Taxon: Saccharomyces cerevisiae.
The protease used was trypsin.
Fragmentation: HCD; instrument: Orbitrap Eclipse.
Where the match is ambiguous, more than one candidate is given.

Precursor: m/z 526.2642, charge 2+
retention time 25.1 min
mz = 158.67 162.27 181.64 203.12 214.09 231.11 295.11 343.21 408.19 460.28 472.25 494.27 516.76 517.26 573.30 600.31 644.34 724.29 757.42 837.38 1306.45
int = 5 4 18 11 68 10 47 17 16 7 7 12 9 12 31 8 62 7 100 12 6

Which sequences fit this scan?
FM(+15.99)LATEPAR
Confidence in the match: 99%

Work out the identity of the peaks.
231.11 = b2-CH4SO, 295.11 = b2, 343.21 = y3, 408.19 = b3, 472.25 = y4, 494.27 = p-CH4SO^2+, 517.26 = p-H2O^2+, 573.30 = y5, 644.34 = y6, 757.42 = y7

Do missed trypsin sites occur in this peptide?
None.